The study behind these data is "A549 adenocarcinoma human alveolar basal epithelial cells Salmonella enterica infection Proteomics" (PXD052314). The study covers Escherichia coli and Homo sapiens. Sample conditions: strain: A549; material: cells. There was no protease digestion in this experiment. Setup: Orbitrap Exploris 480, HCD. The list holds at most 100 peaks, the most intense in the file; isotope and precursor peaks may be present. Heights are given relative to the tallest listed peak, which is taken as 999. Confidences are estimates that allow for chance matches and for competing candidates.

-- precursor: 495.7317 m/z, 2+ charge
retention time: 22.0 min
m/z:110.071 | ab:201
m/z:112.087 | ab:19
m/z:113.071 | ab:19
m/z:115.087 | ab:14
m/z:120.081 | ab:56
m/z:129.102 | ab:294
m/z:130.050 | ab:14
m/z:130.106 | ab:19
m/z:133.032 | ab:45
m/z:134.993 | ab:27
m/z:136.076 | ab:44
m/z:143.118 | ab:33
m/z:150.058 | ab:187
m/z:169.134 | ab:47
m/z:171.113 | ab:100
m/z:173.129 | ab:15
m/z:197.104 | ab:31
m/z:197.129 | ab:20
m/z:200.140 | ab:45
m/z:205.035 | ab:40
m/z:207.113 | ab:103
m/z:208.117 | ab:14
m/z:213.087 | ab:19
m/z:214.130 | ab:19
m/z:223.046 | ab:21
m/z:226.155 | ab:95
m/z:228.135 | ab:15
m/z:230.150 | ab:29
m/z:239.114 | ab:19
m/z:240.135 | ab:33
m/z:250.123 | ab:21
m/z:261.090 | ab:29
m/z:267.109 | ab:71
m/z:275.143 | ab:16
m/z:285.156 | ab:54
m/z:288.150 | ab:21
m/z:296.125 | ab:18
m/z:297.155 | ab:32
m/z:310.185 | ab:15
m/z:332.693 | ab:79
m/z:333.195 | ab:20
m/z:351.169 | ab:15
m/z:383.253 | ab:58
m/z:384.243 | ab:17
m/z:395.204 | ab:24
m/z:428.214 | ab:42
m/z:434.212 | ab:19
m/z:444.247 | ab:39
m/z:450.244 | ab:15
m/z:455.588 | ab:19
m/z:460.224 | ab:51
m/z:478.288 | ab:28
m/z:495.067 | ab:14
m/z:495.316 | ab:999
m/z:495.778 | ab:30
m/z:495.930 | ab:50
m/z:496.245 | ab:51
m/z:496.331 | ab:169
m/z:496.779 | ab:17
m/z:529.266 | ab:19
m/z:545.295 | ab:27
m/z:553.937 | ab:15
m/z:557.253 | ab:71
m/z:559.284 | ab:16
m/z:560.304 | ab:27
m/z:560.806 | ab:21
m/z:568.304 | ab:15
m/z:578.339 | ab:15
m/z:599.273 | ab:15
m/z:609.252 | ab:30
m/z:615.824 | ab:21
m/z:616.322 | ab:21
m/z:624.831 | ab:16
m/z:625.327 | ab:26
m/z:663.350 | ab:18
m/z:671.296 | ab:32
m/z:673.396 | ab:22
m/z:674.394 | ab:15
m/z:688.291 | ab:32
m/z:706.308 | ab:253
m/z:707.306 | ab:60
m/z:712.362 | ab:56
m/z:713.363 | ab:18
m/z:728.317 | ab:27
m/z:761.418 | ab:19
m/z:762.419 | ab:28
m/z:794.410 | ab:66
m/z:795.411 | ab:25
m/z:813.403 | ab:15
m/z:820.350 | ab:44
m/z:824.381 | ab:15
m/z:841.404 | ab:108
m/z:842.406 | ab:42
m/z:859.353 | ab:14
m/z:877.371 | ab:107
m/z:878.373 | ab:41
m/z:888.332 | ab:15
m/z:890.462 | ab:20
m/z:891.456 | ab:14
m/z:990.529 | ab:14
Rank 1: LGNPKSDEM (99%)
Elemental formula: C40H67N11O16S
Monoisotopic mass: 989.4488 Da
Bond coverage: 6 of 8
Protein: Myosin light polypeptide 6 (MYL6, P60660)
Position in protein: 52-60
Observed mass: 989.449 Da
Order taken from the database: K5-D7
Annotation: a2 at 143.118; y1 at 150.058; b2 at 171.113; y2-H2O at 261.090; b3 at 285.156; y5-H2O^2+ at 296.125; int. PKSD at 428.214; int. PKSDE at 557.253; y5 at 609.252; y6-H2O at 688.291; y6 at 706.308; y6 isotope at 707.306; b7 at 712.362; b7 isotope at 713.363; y7 at 820.350; b8-NH3 at 824.381; b8 at 841.404; b8 isotope at 842.406; y8-H2O at 859.353; y8 at 877.371; y8 isotope at 878.373